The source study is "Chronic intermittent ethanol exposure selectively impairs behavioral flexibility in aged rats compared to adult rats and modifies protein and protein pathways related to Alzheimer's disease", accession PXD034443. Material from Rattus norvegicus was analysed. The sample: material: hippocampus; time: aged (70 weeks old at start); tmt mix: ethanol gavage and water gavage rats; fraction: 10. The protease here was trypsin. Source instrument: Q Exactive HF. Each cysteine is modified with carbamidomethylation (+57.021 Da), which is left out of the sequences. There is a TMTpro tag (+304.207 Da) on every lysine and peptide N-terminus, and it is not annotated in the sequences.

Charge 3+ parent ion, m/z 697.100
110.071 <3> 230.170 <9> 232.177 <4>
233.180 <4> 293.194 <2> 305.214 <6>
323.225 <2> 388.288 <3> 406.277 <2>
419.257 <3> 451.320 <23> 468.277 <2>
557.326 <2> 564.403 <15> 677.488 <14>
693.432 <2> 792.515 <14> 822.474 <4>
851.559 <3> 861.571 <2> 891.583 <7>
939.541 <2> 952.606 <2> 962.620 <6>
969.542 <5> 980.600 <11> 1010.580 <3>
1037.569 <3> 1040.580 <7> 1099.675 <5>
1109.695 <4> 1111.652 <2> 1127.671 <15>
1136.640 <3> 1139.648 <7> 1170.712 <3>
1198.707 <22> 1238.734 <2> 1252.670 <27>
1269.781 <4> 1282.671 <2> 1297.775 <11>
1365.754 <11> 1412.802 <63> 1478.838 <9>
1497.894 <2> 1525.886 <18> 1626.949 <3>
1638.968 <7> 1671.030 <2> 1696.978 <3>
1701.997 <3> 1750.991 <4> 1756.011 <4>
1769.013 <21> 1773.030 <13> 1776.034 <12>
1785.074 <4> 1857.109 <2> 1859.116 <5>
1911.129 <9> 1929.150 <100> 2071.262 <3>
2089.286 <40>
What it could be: {"NKEFAVDIIK": "secure, 99%"}
Modified residues: only the fixed ones; Molecular formula: C78[13C]21H164N16[15N]6O25; Calculated monoisotopic mass: 2088.2765 Da; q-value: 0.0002; From protein: inorganic diphosphatase (Ppa1, Q499R7); Taxon: Rattus norvegicus; Measured neutral mass: 2088.278 Da
Ion assignments: 305.214 -> cleaved tag, 419.257 -> b1, 451.320 -> y1, 564.403 -> y2, 677.488 -> y3, 792.515 -> y4, 851.559 -> b2, 891.583 -> y5, 952.606 -> a3, 962.620 -> y6, 980.600 -> b3, 1099.675 -> a4, 1109.695 -> y7, 1127.671 -> b4, 1170.712 -> a5, 1198.707 -> b5, 1238.734 -> y8, 1269.781 -> a6, 1297.775 -> b6, 1412.802 -> b7, 1497.894 -> a8, 1525.886 -> b8, 1638.968 -> b9, 1671.030 -> y9, 2089.286 -> precursor